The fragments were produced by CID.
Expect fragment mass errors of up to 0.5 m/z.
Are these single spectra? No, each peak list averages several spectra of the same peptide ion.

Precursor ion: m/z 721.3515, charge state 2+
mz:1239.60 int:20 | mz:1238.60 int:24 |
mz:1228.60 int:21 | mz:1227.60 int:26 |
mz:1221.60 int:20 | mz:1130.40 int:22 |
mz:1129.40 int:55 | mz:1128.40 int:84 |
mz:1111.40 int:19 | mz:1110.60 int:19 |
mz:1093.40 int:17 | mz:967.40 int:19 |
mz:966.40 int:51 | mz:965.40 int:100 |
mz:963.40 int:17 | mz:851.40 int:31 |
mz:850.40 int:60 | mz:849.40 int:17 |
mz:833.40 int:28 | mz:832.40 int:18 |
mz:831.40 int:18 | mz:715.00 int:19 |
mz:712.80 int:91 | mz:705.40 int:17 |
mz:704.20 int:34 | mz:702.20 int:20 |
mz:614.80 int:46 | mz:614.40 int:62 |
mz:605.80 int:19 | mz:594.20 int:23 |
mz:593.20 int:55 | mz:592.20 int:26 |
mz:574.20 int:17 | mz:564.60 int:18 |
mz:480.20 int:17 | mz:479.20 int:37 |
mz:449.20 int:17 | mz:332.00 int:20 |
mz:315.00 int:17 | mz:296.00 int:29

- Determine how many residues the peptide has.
  Length: 12 residues.

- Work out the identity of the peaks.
  332.00 = y3; 479.20 = y4; 593.20 = y5; 850.40 = y7; 965.40 = y8; 1128.40 = y9; 564.60 = y9^2; 1227.60 = y10; 614.40 = y10^2; 592.20 = b5; 849.40 = b7; 963.40 = b8; 1110.60 = b9; 1238.60 = b10; 833.40 = y7-NH3; 296.00 = b3-H2O; 574.20 = b5-H2O; 702.20 = b6-H2O; 831.40 = b7-H2O; 1093.40 = b9-NH3; 449.20 = a4; 832.40 = b7-NH3 or y7-H2O; 594.20 = y5 M+1; 851.40 = y7 M+1; 966.40 = y8 M+1; 1129.40 = y9 M+1; 1228.60 = y10 M+1; 1239.60 = b10 M+1

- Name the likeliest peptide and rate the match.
  LTVYDQENFQGK (99%)

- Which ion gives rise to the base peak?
  For m/z 965.40, the assignment is y8: the last 8 residues (DQENFQGK), charge 1+.

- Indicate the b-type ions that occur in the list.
  b5, b7, b8, b9 and b10.

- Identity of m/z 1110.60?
  Ion b9 is the peak at m/z 1110.60: the first 9 residues (LTVYDQENF), charge 1+.